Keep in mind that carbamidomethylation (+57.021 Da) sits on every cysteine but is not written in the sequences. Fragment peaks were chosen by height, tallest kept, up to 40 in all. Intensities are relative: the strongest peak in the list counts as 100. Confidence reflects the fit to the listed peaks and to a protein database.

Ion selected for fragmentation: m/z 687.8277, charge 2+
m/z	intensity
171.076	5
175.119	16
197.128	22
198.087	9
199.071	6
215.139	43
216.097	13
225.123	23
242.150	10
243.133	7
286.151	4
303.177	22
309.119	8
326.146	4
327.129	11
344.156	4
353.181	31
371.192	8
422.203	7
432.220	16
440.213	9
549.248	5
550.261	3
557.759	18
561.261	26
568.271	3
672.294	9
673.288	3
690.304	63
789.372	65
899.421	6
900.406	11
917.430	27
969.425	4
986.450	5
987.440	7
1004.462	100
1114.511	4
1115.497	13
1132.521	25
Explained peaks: y8 1004.462, y6 789.372, y5 690.304, a2 215.139, b3-H2O 353.181, y7 917.430, y4 561.261, y9 1132.521, b2-H2O 225.123, y2 303.177, y9-H2O 2+ 557.759, y1 175.119, y3 432.220, y9-NH3 1115.497, QS internal 216.097, y7-NH3 900.406, LQ internal 242.150, y5-H2O 672.294, b4-H2O 440.213, QS-H2O internal 198.087, b3 371.192, y8-NH3 987.440, b2 243.133, y7-H2O 899.421, y8-H2O 986.450, y9-H2O 1114.511, QSQ-H2O internal 326.146, QSQ internal 344.156, y2-NH3 286.151, b5-H2O 568.271
Peptide: ELQSQVEEEQR
Posterior probability: 99%
Lower-ranked matches: none close
Bonds covered: 9 of 10
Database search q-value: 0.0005
Source protein: Myosin heavy chain isoform C (MYH, G4V4Y8)
Precursor neutral mass: 1373.641 Da
Order not fixed by the main ion series: E1-L2

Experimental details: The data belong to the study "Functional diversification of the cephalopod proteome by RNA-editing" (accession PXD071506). Species in the dataset: Homo sapiens and Doryteuthis pealeii. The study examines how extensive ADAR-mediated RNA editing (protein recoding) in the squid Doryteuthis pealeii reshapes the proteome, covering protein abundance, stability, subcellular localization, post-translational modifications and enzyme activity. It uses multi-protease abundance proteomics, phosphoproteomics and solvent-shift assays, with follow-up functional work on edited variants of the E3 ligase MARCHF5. The sample was digested using trypsin. The mass spectrometer used was Orbitrap Exploris 480, with HCD as the fragmentation method.